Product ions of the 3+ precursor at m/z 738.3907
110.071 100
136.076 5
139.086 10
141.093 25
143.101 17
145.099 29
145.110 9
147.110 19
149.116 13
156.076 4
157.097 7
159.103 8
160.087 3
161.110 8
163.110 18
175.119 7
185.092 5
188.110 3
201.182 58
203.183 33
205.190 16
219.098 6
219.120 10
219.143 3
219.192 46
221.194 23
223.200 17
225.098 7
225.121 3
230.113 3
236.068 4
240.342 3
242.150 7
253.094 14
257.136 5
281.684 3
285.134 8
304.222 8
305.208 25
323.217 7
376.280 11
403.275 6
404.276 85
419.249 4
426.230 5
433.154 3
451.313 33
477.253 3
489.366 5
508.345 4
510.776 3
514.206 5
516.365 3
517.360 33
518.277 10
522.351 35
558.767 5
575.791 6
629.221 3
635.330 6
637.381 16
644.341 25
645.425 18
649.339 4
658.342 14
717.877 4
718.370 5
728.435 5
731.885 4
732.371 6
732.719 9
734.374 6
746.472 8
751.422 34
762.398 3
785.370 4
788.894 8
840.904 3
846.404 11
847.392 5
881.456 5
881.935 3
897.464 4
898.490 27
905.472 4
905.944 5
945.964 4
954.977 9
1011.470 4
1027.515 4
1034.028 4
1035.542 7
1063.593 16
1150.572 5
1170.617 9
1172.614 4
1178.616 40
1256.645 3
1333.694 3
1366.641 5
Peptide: [iTRAQ8plex]-VIQTTTDDHFNDAK[iTRAQ8plex]
Reliability: 0.99
Calculated monoisotopic mass: 2212.1585 Da
Matched intensity: 49%
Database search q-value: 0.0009
Precursor neutral mass: 2212.150 Da
Annotation:
ion	m/z
immonium H	110.071
DH-CO internal	225.098
QT internal	230.113
IQ internal	242.150
DH internal	253.094
HF-CO internal	257.136
HF internal	285.134
a1	376.280
b1	404.276
TTDD internal	433.154
y1	451.313
a2	489.366
DHFN internal	514.206
b2	517.360
y6++	518.277
y2	522.351
y7++	575.791
y3	637.381
b3	645.425
b9-H2O++	649.339
b9++	658.342
b10++	731.885
prec-NH3+++	732.719
b4	746.472
y4	751.422
b11++	788.894
b12++	846.404
y5-NH3	881.456
b13++	881.935
y5	898.490
y6	1035.542
b7	1063.593
y7	1150.572
b8	1178.616
y9	1366.641

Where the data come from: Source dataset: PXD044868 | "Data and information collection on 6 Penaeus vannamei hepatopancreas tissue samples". The sample was taken from Penaeus vannamei. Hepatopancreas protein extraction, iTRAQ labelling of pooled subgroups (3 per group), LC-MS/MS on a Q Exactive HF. The enzyme used for digestion was trypsin. Instrument = Q Exactive HF.